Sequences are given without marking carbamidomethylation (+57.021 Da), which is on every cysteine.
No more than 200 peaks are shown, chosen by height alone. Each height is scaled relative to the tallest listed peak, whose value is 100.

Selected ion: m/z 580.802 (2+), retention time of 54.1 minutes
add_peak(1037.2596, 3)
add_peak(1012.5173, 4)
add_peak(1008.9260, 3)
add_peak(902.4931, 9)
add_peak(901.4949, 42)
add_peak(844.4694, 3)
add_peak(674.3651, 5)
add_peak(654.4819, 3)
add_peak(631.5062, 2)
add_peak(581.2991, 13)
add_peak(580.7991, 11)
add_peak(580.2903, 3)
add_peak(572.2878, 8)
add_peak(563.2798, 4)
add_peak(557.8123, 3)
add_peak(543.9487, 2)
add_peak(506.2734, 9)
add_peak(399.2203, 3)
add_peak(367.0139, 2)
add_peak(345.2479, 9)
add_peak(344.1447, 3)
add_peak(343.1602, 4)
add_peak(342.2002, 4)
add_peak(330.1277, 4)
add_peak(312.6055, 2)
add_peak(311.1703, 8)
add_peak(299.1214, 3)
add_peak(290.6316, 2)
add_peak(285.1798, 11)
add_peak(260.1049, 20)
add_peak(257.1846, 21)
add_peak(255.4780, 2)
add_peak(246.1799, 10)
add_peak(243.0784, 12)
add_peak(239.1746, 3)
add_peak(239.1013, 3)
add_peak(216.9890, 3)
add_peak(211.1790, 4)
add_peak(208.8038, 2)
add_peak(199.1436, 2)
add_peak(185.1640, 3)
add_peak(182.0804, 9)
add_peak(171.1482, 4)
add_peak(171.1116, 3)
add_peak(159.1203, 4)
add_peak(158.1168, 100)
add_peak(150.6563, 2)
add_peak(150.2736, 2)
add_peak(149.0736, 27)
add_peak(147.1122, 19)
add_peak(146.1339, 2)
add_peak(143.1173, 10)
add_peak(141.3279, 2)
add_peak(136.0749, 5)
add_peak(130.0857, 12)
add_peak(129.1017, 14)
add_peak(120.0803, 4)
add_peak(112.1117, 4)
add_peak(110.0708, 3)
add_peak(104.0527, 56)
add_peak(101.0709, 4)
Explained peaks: 147.1122 -> y1, 246.1799 -> y2, 345.2479 -> y3, 674.3651 -> y6, 844.4694 -> y8, 901.4949 -> y9, 260.1049 -> b2, 129.1017 -> y1-18, 130.0857 -> y1-17, 1012.5173 -> y10-17, 506.2734 -> y10-18(2+), 243.0784 -> b2-17, 572.2878 -> prec-17(2+), 580.7991 -> prec(2+), 143.1173 -> GI-28 internal, 171.1116 -> GI internal, 171.1482 -> VV-28 internal, 199.1436 -> VV internal, 330.1277 -> DDV internal, 343.1602 -> GGID internal, 344.1447 -> IDD internal, 101.0709 -> immonium Q, 104.0527 -> immonium M, 581.2991 -> prec(2+) iso1, 902.4931 -> y9 iso1
Putative IDs:
  MQGGIDDVVVK (prob. 99%)
Modified residues: none | Calculated mass: 1159.5907 Da | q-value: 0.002 | Taxon: Brugia malayi | Observed mass: 1159.589 Da | Order not fixed by the main ion series: M1-Q2, G4-I5, D6-V8

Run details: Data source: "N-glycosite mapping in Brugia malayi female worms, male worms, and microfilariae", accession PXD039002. The sample was sourced from Brugia malayi. Sample conditions: material: whole worms; time: adult female; treatment: PNGase F deglycosylation in 18O water; extract: total tryptic peptides (no enrichment). Proteins were cut into peptides with trypsin. Mass spectrometer: Q Exactive. Fragmentation method: HCD.